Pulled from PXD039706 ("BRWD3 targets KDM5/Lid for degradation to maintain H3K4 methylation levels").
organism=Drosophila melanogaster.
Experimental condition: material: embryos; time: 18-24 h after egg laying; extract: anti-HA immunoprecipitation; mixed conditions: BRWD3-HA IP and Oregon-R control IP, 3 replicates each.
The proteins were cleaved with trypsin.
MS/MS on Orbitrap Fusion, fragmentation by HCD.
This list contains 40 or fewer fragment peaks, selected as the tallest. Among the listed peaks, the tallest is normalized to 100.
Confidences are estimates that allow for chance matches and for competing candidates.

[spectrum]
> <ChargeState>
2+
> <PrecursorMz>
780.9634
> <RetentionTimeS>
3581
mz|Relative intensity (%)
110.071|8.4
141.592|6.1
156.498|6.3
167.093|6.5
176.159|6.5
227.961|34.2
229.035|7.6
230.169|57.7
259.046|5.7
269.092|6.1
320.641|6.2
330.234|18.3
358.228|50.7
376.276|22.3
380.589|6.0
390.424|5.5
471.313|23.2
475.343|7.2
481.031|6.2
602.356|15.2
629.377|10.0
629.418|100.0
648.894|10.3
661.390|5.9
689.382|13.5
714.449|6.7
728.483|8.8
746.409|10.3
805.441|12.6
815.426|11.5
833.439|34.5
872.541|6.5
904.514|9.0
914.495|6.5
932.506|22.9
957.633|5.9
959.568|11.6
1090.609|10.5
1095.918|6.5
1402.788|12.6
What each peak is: 376.276 (y1 +K[TMT6plex]) | 475.343 (y2 +V) | 629.418 (y4 +PG) | 728.483 (y5 +V) | 872.541 (y7 +GS) | 959.568 (y8 +S) | 1090.609 (y9 +M) | 358.228 (b1 +[TMT6plex]-Q) | 471.313 (b2 +I) | 602.356 (b3 +M) | 689.382 (b4 +S) | 746.409 (b5 +G) | 833.439 (b6 +S) | 932.506 (b7 +V) | 815.426 (b6-18) | 914.495 (b7-18) | 330.234 (a1) | 661.390 (a4) | 805.441 (a6) | 904.514 (a7) | 230.169 (tag ion)
Suggested sequence: [TMT6plex]-QIMSGSVPGVK[TMT6plex]
Reliability: 0.99
Molecular formula: C63[13C]8H123N15[15N]2O19S | Theoretical neutral mass: 1559.9111 Da | Precursor mass error: +0.7 ppm | Share of listed intensity explained: 74% | Neutral mass: 1559.912 Da | Specificity: one end was not made by the enzyme